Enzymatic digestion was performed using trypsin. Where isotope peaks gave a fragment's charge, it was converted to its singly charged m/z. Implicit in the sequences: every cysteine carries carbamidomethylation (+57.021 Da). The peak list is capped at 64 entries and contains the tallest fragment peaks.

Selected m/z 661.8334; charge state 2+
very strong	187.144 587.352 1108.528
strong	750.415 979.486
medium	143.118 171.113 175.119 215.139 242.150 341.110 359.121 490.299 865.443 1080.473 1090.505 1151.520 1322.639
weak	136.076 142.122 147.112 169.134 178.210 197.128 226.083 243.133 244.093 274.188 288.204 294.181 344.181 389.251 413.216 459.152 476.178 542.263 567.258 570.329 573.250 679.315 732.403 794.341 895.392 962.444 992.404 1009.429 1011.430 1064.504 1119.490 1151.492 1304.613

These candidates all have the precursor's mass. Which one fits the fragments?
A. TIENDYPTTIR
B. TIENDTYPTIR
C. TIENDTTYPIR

Which one? A, TIENDYPTTIR. How many b and y ions does each candidate match? 13 for A, 10 for B and 9 for C.

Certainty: 99%
Explained peaks:
immonium Y 136.08
y1+ 175.12
a2+ 187.14
b2-H2O+ 197.13
b2+ 215.14
EN-H2O internal 226.08
IE internal 243.13
EN internal 244.09
y2+ 288.20
y5++ 294.18
END-H2O internal 341.11
b3+ 344.18
END internal 359.12
y3+ 389.25
y4+ 490.30
y5-NH3+ 570.33
b5+ 573.25
y5+ 587.35
y6-H2O+ 732.40
y6+ 750.42
y7+ 865.44
y8+ 979.49
y9+ 1108.53